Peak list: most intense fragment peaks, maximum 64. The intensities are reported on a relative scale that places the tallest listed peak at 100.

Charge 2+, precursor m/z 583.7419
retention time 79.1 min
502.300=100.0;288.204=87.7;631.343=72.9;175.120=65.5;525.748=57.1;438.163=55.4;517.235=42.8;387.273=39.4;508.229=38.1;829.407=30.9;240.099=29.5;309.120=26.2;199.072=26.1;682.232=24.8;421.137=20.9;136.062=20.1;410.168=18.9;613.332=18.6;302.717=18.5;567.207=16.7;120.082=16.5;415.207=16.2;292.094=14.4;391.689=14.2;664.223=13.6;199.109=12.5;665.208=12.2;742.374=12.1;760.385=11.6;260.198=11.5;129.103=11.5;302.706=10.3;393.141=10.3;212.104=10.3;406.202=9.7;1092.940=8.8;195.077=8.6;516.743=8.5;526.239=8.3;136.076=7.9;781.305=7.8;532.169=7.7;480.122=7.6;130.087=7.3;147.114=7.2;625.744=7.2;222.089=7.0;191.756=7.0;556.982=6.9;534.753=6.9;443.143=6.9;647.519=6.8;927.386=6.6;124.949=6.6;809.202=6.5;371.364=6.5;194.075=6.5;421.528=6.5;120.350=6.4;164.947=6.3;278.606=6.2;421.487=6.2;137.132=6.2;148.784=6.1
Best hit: [Gln->pyro-Glu]-QQS[Phospho]EEDVLR
Assignment confidence: 0.99
Precursor mass error: +3.4 ppm
Share of listed intensity explained: 54%
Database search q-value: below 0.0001
Protein: CUGBP Elav-like family member 5 (CELF5, Q8N6W0)
Residues: 144-152
Neutral mass: 1165.469 Da
Ion assignments: 502.300 y4, 288.204 y2, 631.343 y5, 175.120 y1, 438.163 b4-H3PO4, 387.273 y3, 829.407 y7-H3PO4, 240.099 b2, 309.120 b3-H3PO4, 682.232 b6-H3PO4, 613.332 y5-H2O, 567.207 b5-H3PO4, 415.207 y7-H3PO4 2+, 742.374 y6-H2O, 760.385 y6, 212.104 a2, 781.305 b7-H3PO4, 222.089 b2-H2O, 534.753 p-H3PO4 2+, 927.386 y7

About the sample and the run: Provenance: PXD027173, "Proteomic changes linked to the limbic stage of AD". Species sampled: Homo sapiens. Sample conditions: material: brain tissue, perirhinal cortex; clinical group: Alzheimer's disease (Braak stage III-IV); extract: Fe(III)-IMAC phosphopeptide enrichment. Protein digestion was performed with trypsin. Tandem mass spectra were obtained on Q Exactive HF by means of HCD fragmentation.